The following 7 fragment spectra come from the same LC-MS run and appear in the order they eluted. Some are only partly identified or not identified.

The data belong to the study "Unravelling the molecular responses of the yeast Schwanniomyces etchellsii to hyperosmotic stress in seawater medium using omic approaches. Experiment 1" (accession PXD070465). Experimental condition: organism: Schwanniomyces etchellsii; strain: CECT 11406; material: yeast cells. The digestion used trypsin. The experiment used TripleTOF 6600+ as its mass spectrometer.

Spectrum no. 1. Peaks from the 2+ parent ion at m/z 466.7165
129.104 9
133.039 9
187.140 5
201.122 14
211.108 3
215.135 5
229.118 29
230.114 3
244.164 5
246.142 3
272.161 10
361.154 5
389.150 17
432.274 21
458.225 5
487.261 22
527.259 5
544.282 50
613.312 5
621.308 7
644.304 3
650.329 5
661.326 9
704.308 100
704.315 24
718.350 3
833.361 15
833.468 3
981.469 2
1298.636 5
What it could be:
  VEC[+57.0215]GPSQR, very high, 99%
Chemical formula: C36H61N13O14S
Calculated mass: 931.4182 Da
Stretches of unproven order: P5-R8
What each peak is: y5 at 544.282; b2 at 229.118; y6 at 704.315; y4 at 487.261; b3 at 389.150; y7 at 833.361; a2 at 201.122; a3 at 361.154; y5-NH3 at 527.259; b2-H2O at 211.108

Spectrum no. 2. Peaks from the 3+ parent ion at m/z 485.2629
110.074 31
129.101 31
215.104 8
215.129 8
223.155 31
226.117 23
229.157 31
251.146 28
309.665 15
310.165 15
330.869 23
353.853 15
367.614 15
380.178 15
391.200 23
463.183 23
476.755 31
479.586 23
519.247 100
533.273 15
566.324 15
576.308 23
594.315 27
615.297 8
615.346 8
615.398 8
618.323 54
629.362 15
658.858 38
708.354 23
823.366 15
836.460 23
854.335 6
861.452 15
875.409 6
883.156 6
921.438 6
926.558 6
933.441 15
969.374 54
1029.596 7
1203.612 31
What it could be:
  HIELTNKVQSER, very high, 99%
Chemical formula: C61H104N20O21
Calculated mass: 1452.7685 Da
Stretches of unproven order: E3-T5, S10-R12
What each peak is: y4 at 519.247; y5 at 618.323; y11^2+ at 658.858; imm H at 110.074; a2 at 223.155; y10 at 1203.612; b2 at 251.146; b5 at 594.315; b6 at 708.354; y3 at 391.200; precursor-NH3^3+ at 479.586; b5-H2O at 576.308; b7 at 836.460; y5^2+ at 309.665; a5 at 566.324

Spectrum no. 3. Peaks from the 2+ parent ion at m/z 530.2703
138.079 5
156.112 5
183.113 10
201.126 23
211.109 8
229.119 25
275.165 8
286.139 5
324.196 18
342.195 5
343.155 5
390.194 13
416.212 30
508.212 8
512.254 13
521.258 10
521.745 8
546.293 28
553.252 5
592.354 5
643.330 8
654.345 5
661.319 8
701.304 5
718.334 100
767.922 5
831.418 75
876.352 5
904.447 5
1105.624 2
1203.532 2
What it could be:
  EVLGDGVDQK, very high, 99%
Chemical formula: C44H74N12O18
Calculated mass: 1058.5244 Da
Stretches of unproven order: E1-V2, G6-V7, D8-K10
What each peak is: y7 at 718.334; y8 at 831.418; y8^2+ at 416.212; y5 at 546.293; b2 at 229.119; a2 at 201.126; b3-H2O at 324.196; y3 at 390.194; precursor-H2O^2+ at 521.258; b2-H2O at 211.109; y6 at 661.319; int LGD at 286.139; b6-H2O at 553.252; y7-NH3 at 701.304

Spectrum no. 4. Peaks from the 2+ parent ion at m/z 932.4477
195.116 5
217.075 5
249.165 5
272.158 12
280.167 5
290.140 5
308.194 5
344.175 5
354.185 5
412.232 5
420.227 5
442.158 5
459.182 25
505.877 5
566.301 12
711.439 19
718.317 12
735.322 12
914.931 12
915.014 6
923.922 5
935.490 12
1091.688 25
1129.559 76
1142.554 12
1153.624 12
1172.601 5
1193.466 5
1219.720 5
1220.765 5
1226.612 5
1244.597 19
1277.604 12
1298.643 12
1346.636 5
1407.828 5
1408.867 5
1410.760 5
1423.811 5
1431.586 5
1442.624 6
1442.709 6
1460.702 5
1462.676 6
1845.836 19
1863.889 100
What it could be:
  YLQNTDPHSLEYIDR, high, 90%
Chemical formula: C82H122N22O28
Calculated mass: 1862.8799 Da
Stretches of unproven order: Y1-T5, P7-E11, Y12-I13, D14-R15
What each peak is: precursor at 1863.889; y9 at 1129.559; int QNTD at 459.182; y10 at 1244.597; y4 at 566.301; b6-NH3 at 718.317; b6 at 735.322; a2 at 249.165; y2 at 290.140; precursor-NH3^2+ at 923.922

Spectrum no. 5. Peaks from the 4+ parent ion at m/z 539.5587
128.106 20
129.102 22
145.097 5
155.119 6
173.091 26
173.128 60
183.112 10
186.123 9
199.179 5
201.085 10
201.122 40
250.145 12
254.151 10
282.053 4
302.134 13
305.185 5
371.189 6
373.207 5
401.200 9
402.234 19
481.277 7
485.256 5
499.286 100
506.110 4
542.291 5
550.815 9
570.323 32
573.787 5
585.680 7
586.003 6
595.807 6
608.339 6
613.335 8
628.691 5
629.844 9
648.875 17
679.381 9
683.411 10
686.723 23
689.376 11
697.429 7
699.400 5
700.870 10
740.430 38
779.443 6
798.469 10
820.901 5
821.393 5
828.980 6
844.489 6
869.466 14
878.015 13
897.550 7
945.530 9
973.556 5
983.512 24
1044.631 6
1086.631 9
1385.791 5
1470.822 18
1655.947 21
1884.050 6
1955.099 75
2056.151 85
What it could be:
  VTAEVGKLVFKNEGLAPPSAK, very high, 99%
Chemical formula: C98H163N25O29
Calculated mass: 2154.2049 Da
Stretches of unproven order: G6-K7, F10-K11, S19-K21
What each peak is: y5 at 499.286; y20 at 2056.151; y19 at 1955.099; a2 at 173.128; b2 at 201.122; y8 at 740.430; y6 at 570.323; int TA at 173.091; y10 at 983.512; y1-H2O at 129.102; y16 at 1655.947; y4 at 402.234; y14 at 1470.822; y9 at 869.466; y17^2+ at 878.015; int TAE at 302.134; y5^2+ at 250.145; b2-H2O at 183.112; y7 at 683.411; b3-H2O at 254.151; b8 at 798.469; int AE at 201.085; y13^2+ at 679.381; y12^2+ at 629.844; int GK at 186.123; b4 at 401.200; y17^3+ at 585.680; b9 at 897.550; y5-H2O at 481.277; b16^2+ at 828.980; y18 at 1884.050; y18^3+ at 628.691; int TA-CO at 145.097; y3 at 305.185; a4 at 373.207; b13-H2O^2+ at 699.400

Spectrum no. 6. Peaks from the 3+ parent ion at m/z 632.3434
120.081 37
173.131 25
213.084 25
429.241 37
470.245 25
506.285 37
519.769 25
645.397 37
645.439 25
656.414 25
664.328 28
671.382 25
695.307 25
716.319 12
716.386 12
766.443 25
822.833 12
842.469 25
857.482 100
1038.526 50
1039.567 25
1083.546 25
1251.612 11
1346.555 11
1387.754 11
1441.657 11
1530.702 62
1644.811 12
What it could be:
  IKENWGPNVPDPLFIR, low, 60%
What each peak is: y7 at 857.482; b9 at 1038.526; imm F at 120.081; y7^2+ at 429.241; y5 at 645.397; b8^2+ at 470.245; b9^2+ at 519.769

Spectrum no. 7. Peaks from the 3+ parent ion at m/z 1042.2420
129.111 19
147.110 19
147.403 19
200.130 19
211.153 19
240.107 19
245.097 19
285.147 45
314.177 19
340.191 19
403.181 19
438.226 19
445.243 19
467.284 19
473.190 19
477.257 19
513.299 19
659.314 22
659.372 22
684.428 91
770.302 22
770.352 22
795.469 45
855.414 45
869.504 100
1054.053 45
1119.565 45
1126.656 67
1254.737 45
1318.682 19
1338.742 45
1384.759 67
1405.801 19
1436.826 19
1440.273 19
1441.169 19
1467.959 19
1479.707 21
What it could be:
  KPVNFSNILLGAGLNMAEATTLGQPLEVVK, low, 60%
What each peak is: y8 at 869.504; y6 at 684.428; b10 at 1126.656; y13 at 1384.759; y7-NH3 at 795.469; b12 at 1254.737; int PVNFSN at 659.314; y1 at 147.110; int EATT at 403.181; b28^2+ at 1440.273